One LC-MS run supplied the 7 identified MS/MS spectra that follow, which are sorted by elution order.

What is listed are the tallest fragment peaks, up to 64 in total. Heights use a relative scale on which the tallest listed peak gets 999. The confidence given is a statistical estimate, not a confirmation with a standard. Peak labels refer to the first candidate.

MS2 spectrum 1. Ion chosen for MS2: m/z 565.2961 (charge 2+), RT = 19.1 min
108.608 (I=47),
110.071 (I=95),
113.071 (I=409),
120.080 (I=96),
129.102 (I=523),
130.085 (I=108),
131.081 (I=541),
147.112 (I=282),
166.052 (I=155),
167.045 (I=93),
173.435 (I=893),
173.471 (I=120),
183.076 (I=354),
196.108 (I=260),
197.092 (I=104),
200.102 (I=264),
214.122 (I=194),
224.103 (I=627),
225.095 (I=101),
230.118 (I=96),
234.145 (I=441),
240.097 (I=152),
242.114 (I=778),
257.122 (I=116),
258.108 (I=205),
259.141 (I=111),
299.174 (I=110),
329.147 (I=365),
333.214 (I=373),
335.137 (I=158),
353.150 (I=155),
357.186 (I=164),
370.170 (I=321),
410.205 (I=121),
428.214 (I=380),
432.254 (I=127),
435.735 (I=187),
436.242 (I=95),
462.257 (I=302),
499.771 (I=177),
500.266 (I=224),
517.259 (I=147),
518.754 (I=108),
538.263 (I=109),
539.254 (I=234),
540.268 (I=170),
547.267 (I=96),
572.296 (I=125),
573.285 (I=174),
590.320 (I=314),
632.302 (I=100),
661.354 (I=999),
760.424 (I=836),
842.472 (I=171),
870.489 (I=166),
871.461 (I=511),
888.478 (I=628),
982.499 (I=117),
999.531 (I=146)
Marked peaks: y1-H2O = 129.102 | y1-NH3 = 130.085 | y1 = 147.112 | int(AQ) = 200.102 | a2 = 214.122 | b2-H2O = 224.103 | y2 = 234.145 | int(QE-H2O) = 240.097 | b2 = 242.114 | int(QE) = 258.108 | int(QVA) = 299.174 | int(AQE) = 329.147 | y3 = 333.214 | b3-NH3 = 353.150 | b3 = 370.170 | int(VAQE) = 428.214 | y8-H2O++ = 435.735 | y4 = 462.257 | y9-H2O++ = 499.771 | y9-NH3++ = 500.266 | y5-H2O = 572.296 | y5-NH3 = 573.285 | y5 = 590.320 | y6 = 661.354 | y7 = 760.424 | y8-NH3 = 871.461 | y8 = 888.478
Proposed sequence: (ac)-AQQVAQEVSK - 0.85
PTMs: acetylation on the N-terminus; Calculated mass: 1128.5775 Da; Neutral mass: 1128.578 Da

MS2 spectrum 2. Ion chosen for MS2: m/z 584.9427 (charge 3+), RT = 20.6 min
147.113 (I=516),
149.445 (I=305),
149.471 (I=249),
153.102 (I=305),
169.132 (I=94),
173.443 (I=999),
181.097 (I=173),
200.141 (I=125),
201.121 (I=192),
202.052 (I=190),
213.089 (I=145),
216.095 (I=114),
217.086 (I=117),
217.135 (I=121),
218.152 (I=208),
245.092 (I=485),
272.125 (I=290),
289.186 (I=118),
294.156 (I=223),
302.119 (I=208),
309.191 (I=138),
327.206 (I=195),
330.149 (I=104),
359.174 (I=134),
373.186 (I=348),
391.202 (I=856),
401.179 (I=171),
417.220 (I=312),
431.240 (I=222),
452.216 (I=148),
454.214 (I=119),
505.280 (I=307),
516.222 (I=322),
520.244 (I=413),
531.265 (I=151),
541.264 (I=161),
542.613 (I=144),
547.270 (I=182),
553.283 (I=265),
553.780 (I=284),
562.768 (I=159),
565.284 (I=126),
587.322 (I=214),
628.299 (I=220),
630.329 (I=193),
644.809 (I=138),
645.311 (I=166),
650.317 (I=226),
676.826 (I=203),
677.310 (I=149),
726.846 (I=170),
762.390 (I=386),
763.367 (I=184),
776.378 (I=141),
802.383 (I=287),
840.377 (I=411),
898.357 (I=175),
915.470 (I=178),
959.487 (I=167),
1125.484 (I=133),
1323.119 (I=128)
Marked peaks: y1 = 147.113 | y2-H2O = 200.141 | y2-NH3 = 201.121 | y2 = 218.152 | b2 = 245.092 | int(GVD) = 272.125 | y3 = 289.186 | b3 = 302.119 | y7-NH3++ = 373.186 | b4 = 401.179 | b5 = 516.222 | y5 = 547.270 | y10++ = 562.768 | y12++ = 676.826 | y7 = 762.390
Proposed sequence: (ac)-AMGVDITNM(ox)SKEEAAK - 0.85
PTMs: acetylation on the N-terminus and oxidation on M9; Calculated mass: 1751.8070 Da; Neutral mass: 1751.806 Da

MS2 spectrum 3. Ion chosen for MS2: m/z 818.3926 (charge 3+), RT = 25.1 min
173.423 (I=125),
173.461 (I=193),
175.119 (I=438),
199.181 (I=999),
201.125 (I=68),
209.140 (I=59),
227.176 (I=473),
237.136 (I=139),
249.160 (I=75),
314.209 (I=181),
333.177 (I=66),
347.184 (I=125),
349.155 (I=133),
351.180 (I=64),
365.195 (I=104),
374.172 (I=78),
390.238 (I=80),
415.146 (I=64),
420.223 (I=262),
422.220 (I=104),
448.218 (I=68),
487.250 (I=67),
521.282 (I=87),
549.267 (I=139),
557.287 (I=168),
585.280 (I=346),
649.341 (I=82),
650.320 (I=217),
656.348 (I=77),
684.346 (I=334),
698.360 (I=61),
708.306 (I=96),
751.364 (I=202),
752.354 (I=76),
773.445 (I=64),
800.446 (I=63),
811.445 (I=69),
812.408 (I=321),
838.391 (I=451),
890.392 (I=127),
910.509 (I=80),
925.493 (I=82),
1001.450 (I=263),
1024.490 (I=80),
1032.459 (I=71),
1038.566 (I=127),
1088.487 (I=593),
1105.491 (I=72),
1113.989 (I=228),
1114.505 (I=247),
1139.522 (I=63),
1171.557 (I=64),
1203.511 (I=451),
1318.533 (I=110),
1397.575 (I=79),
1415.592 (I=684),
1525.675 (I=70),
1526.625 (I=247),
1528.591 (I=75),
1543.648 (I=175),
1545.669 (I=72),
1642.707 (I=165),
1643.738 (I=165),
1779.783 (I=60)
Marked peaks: y1 = 175.119 | a2 = 199.181 | int(VH-CO) = 209.140 | b2 = 227.176 | int(VH) = 237.136 | int(NVH) = 351.180 | int(HVQ) = 365.195 | b3 = 390.238 | int(PDN(deam)S) = 415.146 | y4 = 420.223 | int(YANV) = 448.218 | y5 = 549.267 | y6 = 650.320 | y13++ = 708.306 | y7 = 751.364 | b7 = 811.445 | y8 = 838.391 | y16++ = 890.392 | b8 = 910.509 | y9 = 1001.450 | y19++ = 1032.459 | b9 = 1038.566 | y10 = 1088.487 | y20-NH3++ = 1105.491 | y20++ = 1113.989 | y11 = 1203.511 | y12 = 1318.533 | y13-H2O = 1397.575 | y13 = 1415.592 | y14-NH3 = 1526.625 | y14 = 1543.648 | y15 = 1642.707 | y16 = 1779.783
Proposed sequence: ILYANVHVQPDN(deam)SYSTTESGTR - 0.99
PTMs: deamidation on N12; Calculated mass: 2452.1506 Da; Neutral mass: 2452.156 Da

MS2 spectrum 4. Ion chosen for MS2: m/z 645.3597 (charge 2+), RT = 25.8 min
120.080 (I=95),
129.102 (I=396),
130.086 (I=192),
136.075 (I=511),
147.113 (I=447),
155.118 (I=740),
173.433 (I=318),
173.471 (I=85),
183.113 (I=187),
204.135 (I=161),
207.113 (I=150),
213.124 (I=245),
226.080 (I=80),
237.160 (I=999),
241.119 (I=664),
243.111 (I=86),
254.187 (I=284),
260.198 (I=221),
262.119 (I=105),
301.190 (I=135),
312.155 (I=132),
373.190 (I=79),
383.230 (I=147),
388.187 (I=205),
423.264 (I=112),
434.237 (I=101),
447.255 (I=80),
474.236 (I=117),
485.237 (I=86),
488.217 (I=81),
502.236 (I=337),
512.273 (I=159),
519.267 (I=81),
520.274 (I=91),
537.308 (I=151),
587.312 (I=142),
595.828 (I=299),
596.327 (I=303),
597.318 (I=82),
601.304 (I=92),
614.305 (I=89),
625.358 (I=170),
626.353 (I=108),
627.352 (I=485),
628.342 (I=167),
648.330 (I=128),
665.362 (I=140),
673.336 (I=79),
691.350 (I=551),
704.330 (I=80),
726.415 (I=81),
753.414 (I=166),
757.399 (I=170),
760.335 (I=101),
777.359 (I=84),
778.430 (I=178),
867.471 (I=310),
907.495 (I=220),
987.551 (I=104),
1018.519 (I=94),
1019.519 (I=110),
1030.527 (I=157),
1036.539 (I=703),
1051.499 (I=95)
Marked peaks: y1-H2O = 129.102 | y1-NH3 = 130.086 | imm. Y = 136.075 | y1 = 147.113 | b2-NH3 = 237.160 | int(QN) = 243.111 | b2 = 254.187 | y2 = 260.198 | b3 = 383.230 | y3 = 423.264 | b7++ = 434.237 | int(EIQN) = 485.237 | b4 = 512.273 | y4-NH3 = 520.274 | y4 = 537.308 | b5 = 625.358 | y5-NH3 = 648.330 | y5 = 665.362 | b6 = 753.414 | b7 = 867.471 | y7 = 907.495 | y8-H2O = 1018.519 | y8-NH3 = 1019.519 | b8 = 1030.527 | y8 = 1036.539
Proposed sequence: (+26)-VKEEIQNYIK - 0.85
PTMs: an acetaldehyde adduct on the N-terminus; Calculated mass: 1288.7027 Da; Neutral mass: 1288.705 Da

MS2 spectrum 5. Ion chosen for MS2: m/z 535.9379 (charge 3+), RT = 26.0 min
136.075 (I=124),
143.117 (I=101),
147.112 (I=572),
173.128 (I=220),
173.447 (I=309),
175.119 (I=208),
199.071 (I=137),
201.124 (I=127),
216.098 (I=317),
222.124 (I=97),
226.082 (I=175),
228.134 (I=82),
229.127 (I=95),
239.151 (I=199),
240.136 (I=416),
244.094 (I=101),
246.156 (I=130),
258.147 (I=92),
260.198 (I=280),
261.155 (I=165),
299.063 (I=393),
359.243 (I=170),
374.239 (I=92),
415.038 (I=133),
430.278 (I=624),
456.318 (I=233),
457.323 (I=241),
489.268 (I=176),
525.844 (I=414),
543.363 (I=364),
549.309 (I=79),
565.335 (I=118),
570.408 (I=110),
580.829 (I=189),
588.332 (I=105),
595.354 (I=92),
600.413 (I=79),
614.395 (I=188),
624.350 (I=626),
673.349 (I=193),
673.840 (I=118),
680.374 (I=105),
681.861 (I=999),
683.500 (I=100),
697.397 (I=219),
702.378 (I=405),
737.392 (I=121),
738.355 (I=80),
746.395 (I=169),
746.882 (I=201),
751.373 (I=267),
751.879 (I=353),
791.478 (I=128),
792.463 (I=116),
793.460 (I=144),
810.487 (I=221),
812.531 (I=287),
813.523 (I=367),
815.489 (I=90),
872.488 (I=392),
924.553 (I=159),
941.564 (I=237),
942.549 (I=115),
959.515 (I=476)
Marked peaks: y1 = 175.119 | a2 = 216.098 | b2-H2O = 226.082 | y2-NH3 = 229.127 | b2 = 244.094 | y2 = 246.156 | y3 = 359.243 | y4 = 430.278 | y5 = 543.363 | y10++ = 580.829 | y6 = 614.395 | y11++ = 624.350 | y12-NH3++ = 673.349 | y12++ = 681.861 | y13++ = 746.395
Proposed sequence: NEN(deam)SFRNEAIAIAR - 0.99
PTMs: deamidation on N3; Calculated mass: 1604.7907 Da; Neutral mass: 1604.792 Da

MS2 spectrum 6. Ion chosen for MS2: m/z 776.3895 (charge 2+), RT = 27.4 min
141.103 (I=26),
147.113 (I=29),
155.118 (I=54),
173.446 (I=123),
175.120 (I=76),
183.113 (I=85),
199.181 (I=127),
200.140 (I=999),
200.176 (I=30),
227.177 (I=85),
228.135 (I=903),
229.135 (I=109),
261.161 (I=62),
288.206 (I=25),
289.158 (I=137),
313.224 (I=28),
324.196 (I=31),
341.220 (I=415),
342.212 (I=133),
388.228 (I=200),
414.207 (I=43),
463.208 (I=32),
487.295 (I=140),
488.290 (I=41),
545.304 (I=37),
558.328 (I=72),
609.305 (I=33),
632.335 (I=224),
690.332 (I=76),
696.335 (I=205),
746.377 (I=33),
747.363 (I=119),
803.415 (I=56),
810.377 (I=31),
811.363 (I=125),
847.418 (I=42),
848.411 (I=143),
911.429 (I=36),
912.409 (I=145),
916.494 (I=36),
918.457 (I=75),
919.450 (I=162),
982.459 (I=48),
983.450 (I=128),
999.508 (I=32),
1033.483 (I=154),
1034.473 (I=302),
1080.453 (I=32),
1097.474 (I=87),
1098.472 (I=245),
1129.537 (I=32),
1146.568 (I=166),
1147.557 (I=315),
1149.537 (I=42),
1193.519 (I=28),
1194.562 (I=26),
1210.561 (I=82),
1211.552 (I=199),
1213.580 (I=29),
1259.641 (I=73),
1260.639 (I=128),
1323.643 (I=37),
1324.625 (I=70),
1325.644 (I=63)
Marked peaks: y1 = 175.120 | int(II-CO) = 199.181 | a2 = 200.140 | int(II) = 227.177 | b2 = 228.135 | y2 = 288.206 | a3 = 313.224 | b3-NH3 = 324.196 | b3 = 341.220 | y5-CH4SO = 545.304 | y5 = 609.305 | y6-CH4SO = 632.335 | y6 = 696.335 | y7-CH4SO = 747.363 | y7 = 811.363 | y8-CH4SO = 848.411 | y8 = 912.409 | y9-CH4SO = 919.450 | y9 = 983.450 | y10-CH4SO = 1034.473 | y10-H2O = 1080.453 | y10 = 1098.472 | y11-CH4SO = 1147.557 | y11 = 1211.552 | y12-CH4SO = 1260.639
Proposed sequence: NIIIDATN(deam)SSSM(ox)LR - 0.99
PTMs: deamidation on N8 and oxidation on M12; Calculated mass: 1550.7610 Da; Neutral mass: 1550.764 Da

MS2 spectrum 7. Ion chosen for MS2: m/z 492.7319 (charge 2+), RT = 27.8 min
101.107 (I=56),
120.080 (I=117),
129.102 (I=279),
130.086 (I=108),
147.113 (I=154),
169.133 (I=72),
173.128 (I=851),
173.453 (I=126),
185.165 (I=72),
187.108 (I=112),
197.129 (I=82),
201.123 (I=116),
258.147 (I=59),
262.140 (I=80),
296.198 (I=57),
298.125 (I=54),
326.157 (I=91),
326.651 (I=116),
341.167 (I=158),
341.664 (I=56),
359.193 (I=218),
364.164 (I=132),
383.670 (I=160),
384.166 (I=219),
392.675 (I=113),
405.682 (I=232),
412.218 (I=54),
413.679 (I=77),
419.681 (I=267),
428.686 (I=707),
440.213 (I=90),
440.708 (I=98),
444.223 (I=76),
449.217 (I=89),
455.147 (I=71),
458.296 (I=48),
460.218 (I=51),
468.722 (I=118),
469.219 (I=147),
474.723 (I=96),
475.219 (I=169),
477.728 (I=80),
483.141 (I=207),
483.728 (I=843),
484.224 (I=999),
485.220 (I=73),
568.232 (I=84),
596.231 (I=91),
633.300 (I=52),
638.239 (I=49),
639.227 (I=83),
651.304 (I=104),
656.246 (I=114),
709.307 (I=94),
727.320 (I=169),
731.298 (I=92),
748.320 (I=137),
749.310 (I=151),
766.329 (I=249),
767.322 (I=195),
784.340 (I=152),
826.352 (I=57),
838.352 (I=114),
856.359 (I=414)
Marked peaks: imm. K = 101.107 | y1-H2O = 129.102 | y1-NH3 = 130.086 | y1 = 147.113 | a2 = 173.128 | b2 = 201.123 | y2-H2O = 258.147 | y5-H2O++ = 326.157 | y5-NH3++ = 326.651 | y6-H2O++ = 383.670 | y6++ = 392.675 | y7-H2O++ = 440.213 | y7-NH3++ = 440.708 | y7++ = 449.217 | a4 = 455.147 | b4 = 483.141 | precursor-H2O++ = 483.728 | precursor-NH3++ = 484.224 | a5 = 568.232 | b5 = 596.231 | y5-H2O = 651.304 | b6 = 709.307 | y6-H2O = 766.329 | y6-NH3 = 767.322 | y6 = 784.340 | b7 = 838.352
Proposed sequence: SLDEILEK and a calcium ion in place of two protons (+37.947 Da), position not fixed by the fragments - 0.90
Neutral mass: 983.449 Da

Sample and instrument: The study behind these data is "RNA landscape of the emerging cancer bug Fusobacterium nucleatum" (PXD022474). The sample was taken from Fusobacterium nucleatum subsp. nucleatum ATCC 23726. Experimental condition: strain: ATCC 23726. Peptides were produced with trypsin as the protease. The measurements used Orbitrap Fusion as the mass spectrometer and HCD for fragmentation.